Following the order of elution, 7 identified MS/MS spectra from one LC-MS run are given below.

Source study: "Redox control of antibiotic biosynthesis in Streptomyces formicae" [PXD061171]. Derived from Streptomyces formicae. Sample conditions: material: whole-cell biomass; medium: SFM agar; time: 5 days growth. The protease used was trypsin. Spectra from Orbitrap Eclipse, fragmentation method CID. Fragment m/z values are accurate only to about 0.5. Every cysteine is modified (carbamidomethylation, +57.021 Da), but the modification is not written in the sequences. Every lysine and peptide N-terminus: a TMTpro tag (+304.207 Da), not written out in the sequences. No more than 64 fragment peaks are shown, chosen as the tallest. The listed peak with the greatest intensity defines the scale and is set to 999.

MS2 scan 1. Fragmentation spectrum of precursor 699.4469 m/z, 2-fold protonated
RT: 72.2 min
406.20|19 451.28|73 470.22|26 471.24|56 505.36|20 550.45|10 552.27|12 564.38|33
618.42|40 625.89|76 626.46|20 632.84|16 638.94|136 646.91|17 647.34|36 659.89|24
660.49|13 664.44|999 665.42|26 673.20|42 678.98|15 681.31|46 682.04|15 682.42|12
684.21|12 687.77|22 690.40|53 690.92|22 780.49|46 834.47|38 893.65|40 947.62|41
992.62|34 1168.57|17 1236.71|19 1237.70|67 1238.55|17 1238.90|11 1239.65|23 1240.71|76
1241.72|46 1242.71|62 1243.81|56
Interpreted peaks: y1 (451.28), y2 (564.38), y4 (780.49), y5 (893.65), y6 (992.62), b2 (505.36), b3 (618.42), b5 (834.47), b6 (947.62), precursor-H2O++ (690.40)
ID: TVLSEIK, 0.90

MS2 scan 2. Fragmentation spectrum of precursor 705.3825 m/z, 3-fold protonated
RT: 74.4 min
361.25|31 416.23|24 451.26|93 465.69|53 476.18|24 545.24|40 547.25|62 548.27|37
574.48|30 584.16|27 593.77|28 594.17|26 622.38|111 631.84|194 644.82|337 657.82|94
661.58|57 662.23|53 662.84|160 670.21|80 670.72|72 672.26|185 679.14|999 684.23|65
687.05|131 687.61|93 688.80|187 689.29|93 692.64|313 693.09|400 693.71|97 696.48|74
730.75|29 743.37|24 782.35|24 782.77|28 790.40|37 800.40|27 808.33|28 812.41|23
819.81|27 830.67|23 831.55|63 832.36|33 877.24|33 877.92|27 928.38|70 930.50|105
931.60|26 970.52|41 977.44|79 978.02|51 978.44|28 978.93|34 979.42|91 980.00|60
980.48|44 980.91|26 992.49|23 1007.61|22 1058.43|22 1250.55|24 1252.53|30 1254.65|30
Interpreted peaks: y2 (361.25), y3 (476.18), y5 (672.26), y6 (800.40), y8 (928.38), b5 (831.55), b6 (930.50), b7 (1058.43), b9++ (622.38), b10++ (657.82), b15++ (970.52), y6-H2O (782.35), b5 iso1 (832.36), b6 iso1 (931.60)
ID: ANDLLVQQGAQPVDWR, 0.90

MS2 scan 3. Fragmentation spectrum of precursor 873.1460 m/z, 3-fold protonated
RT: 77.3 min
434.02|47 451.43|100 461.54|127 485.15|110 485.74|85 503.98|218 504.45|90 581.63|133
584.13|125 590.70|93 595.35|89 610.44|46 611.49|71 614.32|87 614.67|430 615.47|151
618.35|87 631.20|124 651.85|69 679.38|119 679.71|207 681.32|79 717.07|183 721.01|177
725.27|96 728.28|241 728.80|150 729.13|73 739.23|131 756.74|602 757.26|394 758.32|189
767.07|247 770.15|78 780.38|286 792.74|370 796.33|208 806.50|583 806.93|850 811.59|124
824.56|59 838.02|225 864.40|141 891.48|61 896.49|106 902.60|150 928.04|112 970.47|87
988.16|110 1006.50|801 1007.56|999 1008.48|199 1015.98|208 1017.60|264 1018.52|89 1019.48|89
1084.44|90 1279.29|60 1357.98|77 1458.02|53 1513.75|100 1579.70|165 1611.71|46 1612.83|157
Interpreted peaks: y1 (451.43), y4 (780.38), y6 (1006.50), y6++ (503.98), y9++ (631.20), b3 (618.35), b6 (902.60), b7 (1017.60), b9++ (614.67), b11++ (728.28), b12++ (756.74), b13 (1611.71), b13++ (806.93), b18++ (1084.44), y5-H2O (891.48), b7 iso1 (1018.52)
ID: IEAVGQDPIEVGVPEEEAK, 0.99

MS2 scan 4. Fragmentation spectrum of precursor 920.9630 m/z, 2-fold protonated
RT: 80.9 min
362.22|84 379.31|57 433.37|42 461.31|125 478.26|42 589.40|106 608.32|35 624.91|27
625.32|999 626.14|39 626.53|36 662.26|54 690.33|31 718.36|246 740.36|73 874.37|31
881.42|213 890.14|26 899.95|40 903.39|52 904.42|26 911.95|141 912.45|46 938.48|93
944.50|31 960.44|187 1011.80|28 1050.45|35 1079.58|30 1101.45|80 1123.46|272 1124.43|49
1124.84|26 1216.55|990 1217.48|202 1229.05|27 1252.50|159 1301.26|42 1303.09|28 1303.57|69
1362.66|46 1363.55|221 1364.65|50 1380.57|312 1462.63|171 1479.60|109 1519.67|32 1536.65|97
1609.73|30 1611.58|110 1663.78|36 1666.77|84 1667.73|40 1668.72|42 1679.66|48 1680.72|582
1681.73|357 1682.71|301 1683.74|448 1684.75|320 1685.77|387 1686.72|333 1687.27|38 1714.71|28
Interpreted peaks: y3 (379.31), y4 (478.26), y5 (625.32), y6 (740.36), y7 (903.39), y8 (960.44), y9 (1123.46), y10 (1252.50), y11 (1380.57), y12 (1479.60), b1 (362.22), b2 (461.31), b3 (589.40), b4 (718.36), b5 (881.42), b6 (938.48), b7 (1101.45), b8 (1216.55), b10 (1462.63), b11 (1519.67), b12 (1666.77), y5-NH3 (608.32), y11-H2O (1362.66), a2 (433.37), a4 (690.33), b9 or y11-NH3 (1363.55), precursor-H2O++ (911.95), y5 iso1 (626.14), y7 iso1 (904.42), y9 iso1 (1124.43), b8 iso1 (1217.48), b12 iso1 (1667.73)
ID: GVQEYGYDFVGFR, 0.99

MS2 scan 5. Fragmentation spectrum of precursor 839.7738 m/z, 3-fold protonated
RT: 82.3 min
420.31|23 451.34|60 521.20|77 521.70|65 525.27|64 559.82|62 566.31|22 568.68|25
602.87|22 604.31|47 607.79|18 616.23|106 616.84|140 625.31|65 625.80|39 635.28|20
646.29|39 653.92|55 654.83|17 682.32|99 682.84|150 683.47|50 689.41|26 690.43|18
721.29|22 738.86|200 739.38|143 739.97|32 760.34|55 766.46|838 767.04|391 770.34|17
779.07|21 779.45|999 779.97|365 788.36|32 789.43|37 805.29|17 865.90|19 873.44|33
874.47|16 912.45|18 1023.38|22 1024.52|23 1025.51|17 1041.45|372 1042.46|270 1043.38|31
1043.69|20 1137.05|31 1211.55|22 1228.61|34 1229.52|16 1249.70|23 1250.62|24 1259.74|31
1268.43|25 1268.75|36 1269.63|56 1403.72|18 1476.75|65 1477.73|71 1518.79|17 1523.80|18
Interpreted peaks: y6 (646.29), y7 (760.34), y8 (873.44), y10 (1041.45), y10++ (521.20), y12 (1211.55), y13 (1268.75), b4 (689.41), b5 (788.36), b9 (1249.70), b12 (1476.75), b12++ (738.86), y10-H2O (1023.38), y10-NH3 (1024.52), y13-H2O (1250.62), b11++ or y14-H2O++ (682.32), y8 iso1 (874.47), y10-NH3 iso1 (1025.51), y10 iso1 (1042.46), b12 iso1 (1477.73)
ID: GVDIVNM(ox)SIGGLPALNDGNNAR, 0.90

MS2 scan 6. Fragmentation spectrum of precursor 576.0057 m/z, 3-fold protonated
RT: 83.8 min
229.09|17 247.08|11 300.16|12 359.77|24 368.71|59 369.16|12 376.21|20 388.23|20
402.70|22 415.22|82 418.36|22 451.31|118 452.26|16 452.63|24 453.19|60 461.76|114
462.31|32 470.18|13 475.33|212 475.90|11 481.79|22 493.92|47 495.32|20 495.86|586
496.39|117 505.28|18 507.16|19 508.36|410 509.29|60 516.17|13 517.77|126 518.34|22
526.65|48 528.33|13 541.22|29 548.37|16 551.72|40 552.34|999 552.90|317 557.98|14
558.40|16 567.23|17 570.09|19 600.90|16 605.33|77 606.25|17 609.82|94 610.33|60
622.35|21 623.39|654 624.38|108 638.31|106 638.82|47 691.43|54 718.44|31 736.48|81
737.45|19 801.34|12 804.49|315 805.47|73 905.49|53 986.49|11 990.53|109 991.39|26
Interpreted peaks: y1 (451.31), y2 (508.36), y3 (623.39), y4 (736.48), y4++ (368.71), y5++ (461.76), y6++ (518.34), b1 (418.36), b4 (691.43), b5 (804.49), b5++ (402.70), b6 (990.53), b6++ (495.86), b7++ (552.34), b8++ (609.82), b9++ (638.31), y3-H2O (605.33), y4-H2O (718.44), y5-NH3 (905.49), y1 iso1 (452.26), y3-H2O iso1 (606.25), y3 iso1 (624.38), y4 iso1 (737.45), b5 iso1 (805.47), b6 iso1 (991.39)
ID: ISGEIWLDGK, 0.99

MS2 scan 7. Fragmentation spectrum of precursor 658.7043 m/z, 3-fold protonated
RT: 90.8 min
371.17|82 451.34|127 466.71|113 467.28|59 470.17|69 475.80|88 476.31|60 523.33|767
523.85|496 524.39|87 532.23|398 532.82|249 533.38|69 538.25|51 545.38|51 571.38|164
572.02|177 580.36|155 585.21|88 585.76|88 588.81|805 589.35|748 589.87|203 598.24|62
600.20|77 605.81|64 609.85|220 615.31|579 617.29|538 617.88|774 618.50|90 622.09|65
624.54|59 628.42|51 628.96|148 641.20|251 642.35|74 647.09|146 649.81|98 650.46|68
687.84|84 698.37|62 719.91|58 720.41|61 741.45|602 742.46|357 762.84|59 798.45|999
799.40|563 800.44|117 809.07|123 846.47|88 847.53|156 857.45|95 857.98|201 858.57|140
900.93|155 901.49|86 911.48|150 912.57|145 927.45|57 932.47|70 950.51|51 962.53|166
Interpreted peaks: y4 (545.38), y6 (741.45), y6++ (371.17), y7 (798.45), y8 (911.48), b6 (950.51), b7++ (532.23), b8++ (588.81), b9++ (617.29), b6-H2O (932.47), b7-H2O++ (523.33), y6 iso1 (742.46), y7 iso1 (799.40)
ID: GVCDLTLLGPVEQIR, 0.90